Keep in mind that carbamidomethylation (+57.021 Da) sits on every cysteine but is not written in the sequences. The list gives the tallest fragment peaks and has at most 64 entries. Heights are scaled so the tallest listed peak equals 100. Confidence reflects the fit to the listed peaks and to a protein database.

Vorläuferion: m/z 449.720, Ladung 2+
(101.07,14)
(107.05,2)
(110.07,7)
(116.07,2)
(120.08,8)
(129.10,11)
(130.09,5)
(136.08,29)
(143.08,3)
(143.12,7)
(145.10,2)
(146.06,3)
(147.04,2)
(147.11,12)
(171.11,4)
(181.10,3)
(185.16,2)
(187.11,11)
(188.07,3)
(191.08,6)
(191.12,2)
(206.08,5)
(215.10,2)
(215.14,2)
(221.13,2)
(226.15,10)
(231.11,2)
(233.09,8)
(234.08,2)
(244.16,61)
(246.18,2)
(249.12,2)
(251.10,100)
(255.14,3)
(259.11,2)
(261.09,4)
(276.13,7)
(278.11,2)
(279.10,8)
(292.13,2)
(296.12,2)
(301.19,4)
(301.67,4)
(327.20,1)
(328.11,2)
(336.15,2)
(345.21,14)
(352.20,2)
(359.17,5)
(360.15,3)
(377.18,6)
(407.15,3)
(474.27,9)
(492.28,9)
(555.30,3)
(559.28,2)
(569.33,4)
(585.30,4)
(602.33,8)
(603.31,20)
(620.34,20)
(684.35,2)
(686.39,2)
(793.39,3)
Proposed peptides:
* DYQFTPK (confidence 99%)
Modified residues: none | Cleavages seen: 5 of 6 | Neutral mass: 897.425 Da | Order taken from the database: D1-Y2
Peak labels:
(101.07,14) "Imm-Q"
(107.05,2) "?"
(110.07,7) "?"
(116.07,2) "?"
(120.08,8) "Imm-F"
(129.10,11) "y1-H2O"
(130.09,5) "y1-NH3"
(136.08,29) "Imm-Y"
(143.08,3) "?"
(143.12,7) "?"
(145.10,2) "?"
(146.06,3) "?"
(147.04,2) "?"
(147.11,12) "y1"
(171.11,4) "?"
(181.10,3) "?"
(185.16,2) "?"
(187.11,11) "?"
(188.07,3) "?"
(191.08,6) "?"
(191.12,2) "?"
(206.08,5) "?"
(215.10,2) "?"
(215.14,2) "?"
(221.13,2) "int FT-CO"
(226.15,10) "y2-H2O"
(231.11,2) "int FT-H2O"
(233.09,8) "?"
(234.08,2) "?"
(244.16,61) "y2"
(246.18,2) "?"
(249.12,2) "int FT"
(251.10,100) "a2"
(255.14,3) "?"
(259.11,2) "?"
(261.09,4) "b2-H2O"
(276.13,7) "int QF"
(278.11,2) "?"
(279.10,8) "b2"
(292.13,2) "int YQ"
(296.12,2) "?"
(301.19,4) "?"
(301.67,4) "y5-H2O++"
(327.20,1) "y3-H2O"
(328.11,2) "?"
(336.15,2) "?"
(345.21,14) "y3"
(352.20,2) "?"
(359.17,5) "int QFT-H2O"
(360.15,3) "?"
(377.18,6) "int QFT"
(407.15,3) "b3"
(474.27,9) "y4-H2O"
(492.28,9) "y4"
(555.30,3) "?"
(559.28,2) "?"
(569.33,4) "?"
(585.30,4) "?"
(602.33,8) "y5-H2O"
(603.31,20) "y5-NH3"
(620.34,20) "y5"
(684.35,2) "?"
(686.39,2) "?"
(793.39,3) "?"

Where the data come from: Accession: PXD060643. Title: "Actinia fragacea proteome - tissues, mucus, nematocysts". The sample derives from Actinia fragacea. Recorded for this sample: extract: SDT buffer protein extract, trypsin digest. The digestion used trypsin. Mass spectrometer: Q Exactive HF.